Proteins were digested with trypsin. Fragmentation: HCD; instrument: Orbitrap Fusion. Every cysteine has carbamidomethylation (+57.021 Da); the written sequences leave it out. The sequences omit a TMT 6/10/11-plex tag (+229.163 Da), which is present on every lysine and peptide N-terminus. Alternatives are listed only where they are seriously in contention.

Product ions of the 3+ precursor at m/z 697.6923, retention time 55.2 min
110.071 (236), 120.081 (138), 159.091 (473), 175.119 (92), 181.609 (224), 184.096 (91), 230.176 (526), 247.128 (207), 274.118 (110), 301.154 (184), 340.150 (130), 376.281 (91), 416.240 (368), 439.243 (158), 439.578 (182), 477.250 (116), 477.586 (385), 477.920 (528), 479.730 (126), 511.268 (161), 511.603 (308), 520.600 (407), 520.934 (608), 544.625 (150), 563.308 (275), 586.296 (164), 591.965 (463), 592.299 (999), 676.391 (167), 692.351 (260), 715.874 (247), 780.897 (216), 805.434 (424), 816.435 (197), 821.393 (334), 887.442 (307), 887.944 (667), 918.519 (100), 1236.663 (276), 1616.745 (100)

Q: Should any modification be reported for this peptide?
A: None.

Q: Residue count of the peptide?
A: The peptide is 13 residues long.

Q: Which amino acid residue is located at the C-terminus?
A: Leucine or isoleucine [L/I].

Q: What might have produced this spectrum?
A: ADFEEHKDEVDWL (prob. 99%)

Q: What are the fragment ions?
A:
416.240	b2
563.308	b3
692.351	b4
821.393	b5
479.730	b6++
715.874	b8++
887.442	b11++
110.071	immonium H
120.081	immonium F
159.091	immonium W

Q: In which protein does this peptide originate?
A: Ribosomal large subunit pseudouridine synthase D (rluD, Q8X9F0), residues 314 to 326.